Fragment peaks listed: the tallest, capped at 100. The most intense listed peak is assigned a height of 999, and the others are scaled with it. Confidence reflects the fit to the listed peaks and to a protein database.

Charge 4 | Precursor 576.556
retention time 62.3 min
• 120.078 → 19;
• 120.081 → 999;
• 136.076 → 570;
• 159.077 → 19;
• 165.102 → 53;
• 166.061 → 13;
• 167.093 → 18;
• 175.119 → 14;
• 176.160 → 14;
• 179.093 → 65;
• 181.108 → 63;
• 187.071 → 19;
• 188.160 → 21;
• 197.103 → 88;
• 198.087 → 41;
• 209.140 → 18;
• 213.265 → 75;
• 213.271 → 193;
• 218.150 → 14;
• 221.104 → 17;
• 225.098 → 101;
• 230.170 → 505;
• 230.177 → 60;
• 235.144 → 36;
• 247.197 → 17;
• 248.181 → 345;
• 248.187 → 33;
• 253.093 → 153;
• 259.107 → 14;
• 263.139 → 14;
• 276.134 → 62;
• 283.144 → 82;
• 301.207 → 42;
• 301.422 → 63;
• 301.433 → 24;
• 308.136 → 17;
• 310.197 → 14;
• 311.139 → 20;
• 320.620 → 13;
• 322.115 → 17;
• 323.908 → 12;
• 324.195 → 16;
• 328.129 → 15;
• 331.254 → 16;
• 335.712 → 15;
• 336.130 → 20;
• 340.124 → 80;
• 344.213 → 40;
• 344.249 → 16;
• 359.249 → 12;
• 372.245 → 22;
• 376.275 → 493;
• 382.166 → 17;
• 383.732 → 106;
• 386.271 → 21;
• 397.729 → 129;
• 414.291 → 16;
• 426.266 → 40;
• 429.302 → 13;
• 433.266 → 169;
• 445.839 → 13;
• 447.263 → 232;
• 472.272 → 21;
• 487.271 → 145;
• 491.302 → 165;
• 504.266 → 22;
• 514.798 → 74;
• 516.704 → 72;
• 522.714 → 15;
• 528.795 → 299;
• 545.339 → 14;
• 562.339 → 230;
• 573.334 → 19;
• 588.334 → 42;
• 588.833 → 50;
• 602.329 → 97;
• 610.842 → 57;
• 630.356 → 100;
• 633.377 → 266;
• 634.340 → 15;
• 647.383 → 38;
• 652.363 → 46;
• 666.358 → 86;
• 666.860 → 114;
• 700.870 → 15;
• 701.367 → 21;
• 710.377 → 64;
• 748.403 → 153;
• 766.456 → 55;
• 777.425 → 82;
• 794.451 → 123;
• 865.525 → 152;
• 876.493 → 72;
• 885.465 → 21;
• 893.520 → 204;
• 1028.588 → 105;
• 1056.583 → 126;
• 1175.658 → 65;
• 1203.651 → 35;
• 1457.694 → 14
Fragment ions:
m/z 120.081: imm. F
m/z 136.076: imm. Y
m/z 159.077: int. DA-28
m/z 187.071: int. DA
m/z 197.103: int. SH-28
m/z 225.098: int. SH
m/z 230.170: whole tag
m/z 235.144: int. VY-28
m/z 253.093: int. HD
m/z 263.139: int. VY
m/z 276.134: int. FQ
m/z 283.144: int. YF-28
m/z 311.139: int. YF
m/z 322.115: int. SHD-18
m/z 324.195: b4^2+
m/z 340.124: int. SHD
m/z 359.249: y1-17
m/z 376.275: y1
m/z 386.271: b1
m/z 397.729: b5^2+
m/z 426.266: b2-17
m/z 447.263: b6^2+
m/z 491.302: y2
m/z 528.795: b7^2+
m/z 562.339: y3
m/z 573.334: b3-17
m/z 602.329: b8^2+
m/z 630.356: b4-17
m/z 633.377: y4
m/z 647.383: b4
m/z 666.358: b9^2+
m/z 666.860: b9^2+ 13C
m/z 700.870: b10-18^2+
m/z 701.367: b10-17^2+
m/z 748.403: y5
m/z 766.456: a5
m/z 777.425: b5-17
m/z 794.451: b5
m/z 865.525: a6
m/z 876.493: b6-17
m/z 885.465: y6
m/z 893.520: b6
m/z 1028.588: a7
m/z 1056.583: b7
m/z 1175.658: a8
m/z 1203.651: b8
Call: [+229.1629]-RGFGFVYFQSHDAADK[+229.1629]
Assignment confidence: 0.99
Lower-ranked matches: none
Matched intensity: 72%
Cleavages seen: 13 of 15
Taxon: Mus musculus
Observed mass: 2302.195 Da
Stretches of unproven order: G2-G4

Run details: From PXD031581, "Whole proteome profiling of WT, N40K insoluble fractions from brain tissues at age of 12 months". The sample derives from Mus musculus. Insoluble proteome of hippocampus from 12-month-old wild-type and N40K transgenic mice (splicing-related Alzheimer's disease model) was profiled to find protein changes in insoluble fractions. Samples were TMT-multiplexed and fractionated by basic pH reverse-phase chromatography before LC-MS/MS. Experimental condition: run type: fraction series; material: hippocampus; time: 12 months of age; extract: RIPA-insoluble fraction (8 M urea, 2% SDS); tmt mix: wild type and N40K transgenic; fraction: 28. The enzyme used for digestion was trypsin. Mass spectrometer: Q Exactive HF. Fragmentation method: HCD.